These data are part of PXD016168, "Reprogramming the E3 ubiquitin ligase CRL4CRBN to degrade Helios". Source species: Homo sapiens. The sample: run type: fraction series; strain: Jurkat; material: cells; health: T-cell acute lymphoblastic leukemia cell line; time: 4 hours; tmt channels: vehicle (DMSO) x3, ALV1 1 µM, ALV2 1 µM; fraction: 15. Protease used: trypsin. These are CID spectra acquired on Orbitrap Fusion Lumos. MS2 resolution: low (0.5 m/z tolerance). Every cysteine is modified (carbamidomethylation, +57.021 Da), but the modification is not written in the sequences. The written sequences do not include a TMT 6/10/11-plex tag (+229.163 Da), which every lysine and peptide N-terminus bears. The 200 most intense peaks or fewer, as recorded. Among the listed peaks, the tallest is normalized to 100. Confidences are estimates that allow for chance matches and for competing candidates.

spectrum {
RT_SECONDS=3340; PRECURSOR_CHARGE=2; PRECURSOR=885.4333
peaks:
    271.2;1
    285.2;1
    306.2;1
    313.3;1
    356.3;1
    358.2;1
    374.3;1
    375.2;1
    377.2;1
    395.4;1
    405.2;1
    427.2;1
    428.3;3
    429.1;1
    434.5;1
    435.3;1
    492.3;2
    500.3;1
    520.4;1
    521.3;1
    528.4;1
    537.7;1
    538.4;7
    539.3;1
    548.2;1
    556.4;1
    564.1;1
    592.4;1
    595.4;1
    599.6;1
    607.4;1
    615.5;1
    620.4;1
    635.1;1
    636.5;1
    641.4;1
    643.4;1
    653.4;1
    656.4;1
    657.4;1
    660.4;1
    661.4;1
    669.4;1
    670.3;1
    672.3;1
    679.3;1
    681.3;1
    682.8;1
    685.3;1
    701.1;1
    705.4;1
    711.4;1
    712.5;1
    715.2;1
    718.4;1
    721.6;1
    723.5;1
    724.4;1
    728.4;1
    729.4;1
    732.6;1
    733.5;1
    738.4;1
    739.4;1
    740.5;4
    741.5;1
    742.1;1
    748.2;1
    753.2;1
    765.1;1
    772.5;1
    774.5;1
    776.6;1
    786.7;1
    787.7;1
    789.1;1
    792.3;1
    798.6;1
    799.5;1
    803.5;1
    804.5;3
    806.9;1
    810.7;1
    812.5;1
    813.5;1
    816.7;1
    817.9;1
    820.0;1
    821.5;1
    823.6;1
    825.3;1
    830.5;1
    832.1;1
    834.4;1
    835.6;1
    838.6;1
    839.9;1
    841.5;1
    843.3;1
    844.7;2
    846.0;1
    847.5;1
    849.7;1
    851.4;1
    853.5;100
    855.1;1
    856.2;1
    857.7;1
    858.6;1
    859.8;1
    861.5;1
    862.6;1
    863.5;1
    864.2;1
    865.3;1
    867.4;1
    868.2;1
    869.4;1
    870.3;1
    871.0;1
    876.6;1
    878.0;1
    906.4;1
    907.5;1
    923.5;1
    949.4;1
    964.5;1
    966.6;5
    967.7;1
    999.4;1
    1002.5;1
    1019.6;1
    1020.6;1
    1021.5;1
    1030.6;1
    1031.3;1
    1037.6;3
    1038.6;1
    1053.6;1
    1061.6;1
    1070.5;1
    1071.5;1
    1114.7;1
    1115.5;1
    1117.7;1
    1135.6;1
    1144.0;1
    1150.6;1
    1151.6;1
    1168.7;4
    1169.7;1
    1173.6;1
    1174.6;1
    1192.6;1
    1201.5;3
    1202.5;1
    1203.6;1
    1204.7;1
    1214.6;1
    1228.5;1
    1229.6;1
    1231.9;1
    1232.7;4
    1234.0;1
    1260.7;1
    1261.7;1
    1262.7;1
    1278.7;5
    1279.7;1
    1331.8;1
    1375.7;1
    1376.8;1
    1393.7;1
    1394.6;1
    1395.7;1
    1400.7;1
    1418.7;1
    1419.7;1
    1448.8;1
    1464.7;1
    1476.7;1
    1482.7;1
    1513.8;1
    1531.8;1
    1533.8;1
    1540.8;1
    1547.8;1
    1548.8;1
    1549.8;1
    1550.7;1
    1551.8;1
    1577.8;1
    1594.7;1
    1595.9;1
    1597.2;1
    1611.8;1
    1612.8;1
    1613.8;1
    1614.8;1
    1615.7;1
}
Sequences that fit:
1. M(+15.99)DQIAPESDYSLR, very high
Calculated mass: 1768.8505 Da | Intensity explained: 18% | Backbone bonds with an ion: 5 of 12 | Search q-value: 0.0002 | From protein: MORC family CW-type zinc finger protein 3 (MORC3, Q14149) | Residues: 240-252 | Organism: Homo sapiens | Measured neutral mass: 1768.852 Da
What each peak is: 538.4 -> y4+ | 539.3 -> y4+ isotope | 740.5 -> y6+ | 741.5 -> y6+ isotope | 804.5 -> b5+ | 966.6 -> y8+ | 967.7 -> y8+ isotope | 1037.6 -> y9+ | 1038.6 -> y9+ isotope | 1232.7 -> b9+ | 1278.7 -> y11+ | 1279.7 -> y11+ isotope